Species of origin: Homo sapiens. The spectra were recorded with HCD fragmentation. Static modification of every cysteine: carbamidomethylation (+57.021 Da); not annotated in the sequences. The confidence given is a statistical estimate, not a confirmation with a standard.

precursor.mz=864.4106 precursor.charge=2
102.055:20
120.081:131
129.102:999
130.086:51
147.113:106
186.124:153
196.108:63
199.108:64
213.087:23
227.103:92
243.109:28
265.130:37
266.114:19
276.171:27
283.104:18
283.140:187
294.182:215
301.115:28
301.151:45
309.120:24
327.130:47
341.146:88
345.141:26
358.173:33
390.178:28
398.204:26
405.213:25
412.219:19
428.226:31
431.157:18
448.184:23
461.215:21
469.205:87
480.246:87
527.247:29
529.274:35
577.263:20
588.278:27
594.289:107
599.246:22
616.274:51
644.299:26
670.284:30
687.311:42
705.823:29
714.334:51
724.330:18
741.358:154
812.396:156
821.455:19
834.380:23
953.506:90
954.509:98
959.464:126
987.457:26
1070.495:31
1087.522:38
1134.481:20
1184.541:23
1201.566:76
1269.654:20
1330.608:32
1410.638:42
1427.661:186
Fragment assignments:
147.113: y(1) +K
294.182: y(2) +F
480.246: y(4) +GE
594.289: y(5) +N
741.358: y(6) +F
812.396: y(7) +A
959.464: y(8) +F
1087.522: y(9) +Q
1201.566: y(10) +N
1330.608: y(11) +E
1427.661: y(12) +P
714.334: y(12) 2+
301.151: b(3) +DGK
398.204: b(4) +P
527.247: b(5) +E
987.457: b(9)
129.102: y(1)-H2O
130.086: y(1)-NH3
276.171: y(2)-H2O
405.213: y(3)-H2O
577.263: y(5)-NH3
724.330: y(6)-NH3
1070.495: y(9)-NH3
1184.541: y(10)-NH3
1410.638: y(12)-NH3
705.823: y(12)-NH3 2+
283.140: b(3)-H2O
616.274: b(11)-NH3 2+
186.124: int GK
199.108: int PE-CO
227.103: int PE
243.109: int NQ
283.104: int NGE-H2O
301.115: int NGE
341.146: int PEN
390.178: int NQF
412.219: int GKPE
448.184: int FNGE
461.215: int NQFA
469.205: int PENQ
687.311: int PENQFA
102.055: immonium E
120.081: immonium F
Best candidate: DGKPENQFAFNGEFK
Reliability: 0.99
Runners-up: none close
Modified residues: none
Chemical formula: C78H110N20O25
Bonds covered: 11 of 14
From protein: Inorganic pyrophosphatase 2, mitochondrial (PPA2, Q9H2U2)
Residues: 245-259
Protein's organism: Homo sapiens
Neutral mass: 1726.807 Da
Order taken from the database: D1-K3, G12-E13